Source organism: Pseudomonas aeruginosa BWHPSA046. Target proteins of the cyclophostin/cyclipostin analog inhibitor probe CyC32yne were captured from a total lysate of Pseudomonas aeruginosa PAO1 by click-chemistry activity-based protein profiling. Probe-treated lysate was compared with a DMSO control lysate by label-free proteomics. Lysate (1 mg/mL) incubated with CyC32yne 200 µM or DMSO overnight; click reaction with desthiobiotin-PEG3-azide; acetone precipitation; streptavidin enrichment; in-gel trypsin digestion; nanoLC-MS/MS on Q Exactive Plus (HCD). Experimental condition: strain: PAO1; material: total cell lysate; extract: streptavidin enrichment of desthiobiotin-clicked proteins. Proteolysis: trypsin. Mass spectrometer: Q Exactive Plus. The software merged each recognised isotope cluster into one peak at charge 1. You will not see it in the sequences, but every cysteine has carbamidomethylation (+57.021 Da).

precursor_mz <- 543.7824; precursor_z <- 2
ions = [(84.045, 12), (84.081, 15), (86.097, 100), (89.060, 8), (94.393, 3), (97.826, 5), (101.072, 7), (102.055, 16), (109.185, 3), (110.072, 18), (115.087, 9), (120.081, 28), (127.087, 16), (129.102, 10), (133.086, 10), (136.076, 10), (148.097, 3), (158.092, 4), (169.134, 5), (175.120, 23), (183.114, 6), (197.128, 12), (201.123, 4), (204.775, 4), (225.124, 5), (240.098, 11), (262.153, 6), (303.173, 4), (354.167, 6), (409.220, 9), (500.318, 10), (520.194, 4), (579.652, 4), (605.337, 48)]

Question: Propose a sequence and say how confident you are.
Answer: [Gln->pyro-Glu]-QLEQPVFSR - 99%

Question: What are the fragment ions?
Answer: 86.097 immonium L/I; 605.337 y5; 120.081 immonium F; 175.120 y1; 102.055 immonium E; 84.045 a1; 197.128 a2; 409.220 y3; 101.072 immonium Q; 262.153 y2; 354.167 b3; 225.124 b2; 158.092 y1-NH3; 303.173 y5++

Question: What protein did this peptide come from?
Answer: Methyl-accepting chemotaxis protein PctC (pctC, Q9HW93), residues 89 to 97.

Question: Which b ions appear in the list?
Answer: b2 and b3.